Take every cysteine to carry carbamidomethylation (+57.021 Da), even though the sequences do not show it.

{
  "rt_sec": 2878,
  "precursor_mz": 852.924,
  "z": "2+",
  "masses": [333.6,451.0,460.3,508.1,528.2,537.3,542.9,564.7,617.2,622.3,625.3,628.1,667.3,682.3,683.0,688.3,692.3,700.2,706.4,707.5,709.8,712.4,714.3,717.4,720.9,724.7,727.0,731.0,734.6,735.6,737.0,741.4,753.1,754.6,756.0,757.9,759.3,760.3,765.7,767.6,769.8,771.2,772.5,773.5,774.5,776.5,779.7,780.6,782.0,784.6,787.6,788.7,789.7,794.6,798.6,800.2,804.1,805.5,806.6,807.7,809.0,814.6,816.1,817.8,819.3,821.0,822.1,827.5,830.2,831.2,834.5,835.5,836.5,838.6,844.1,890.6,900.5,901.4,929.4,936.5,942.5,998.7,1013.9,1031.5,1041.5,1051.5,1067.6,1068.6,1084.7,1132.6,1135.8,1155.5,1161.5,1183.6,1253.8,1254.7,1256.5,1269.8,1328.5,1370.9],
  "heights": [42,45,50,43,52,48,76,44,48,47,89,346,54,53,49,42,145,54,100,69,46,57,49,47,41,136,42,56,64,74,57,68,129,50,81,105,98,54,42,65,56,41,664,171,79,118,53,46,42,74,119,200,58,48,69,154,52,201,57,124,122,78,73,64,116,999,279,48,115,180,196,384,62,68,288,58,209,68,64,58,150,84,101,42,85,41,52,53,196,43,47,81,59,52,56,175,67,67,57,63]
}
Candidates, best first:
- M(+15.99)MGDGIAIKPSQGEVR 0.80
- MM(+15.99)GDGIAIKPSQGEVR 0.20
These differ only in where the modification sits.
Protein's organism: Staphylococcus aureus
Interpreted peaks (top candidate): y7 = 772.5, y12^2 = 628.1, prec-H2O^2 = 844.1, y8 = 900.5, b8 = 805.5, y10 = 1084.7, y12 = 1254.7, y7 13C = 773.5, b7 = 692.3, y9 = 1013.9, y8 13C = 901.4, b8 13C = 806.6, y4 = 460.3

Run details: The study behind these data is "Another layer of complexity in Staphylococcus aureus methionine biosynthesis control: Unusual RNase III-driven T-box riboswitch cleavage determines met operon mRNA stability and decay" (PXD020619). Sample: Staphylococcus aureus subsp. aureus str. Newman. Sample conditions: strain: Newman; material: cells; medium: chemically defined medium without methionine; treatment: methionine addition after methionine deprivation; dose: 10 mM methionine; time: 60 min after methionine addition; method: Orbitrap Elite, label-free. Protease: trypsin. Fragmentation was done with CID. MS2 resolution: low (0.5 m/z tolerance).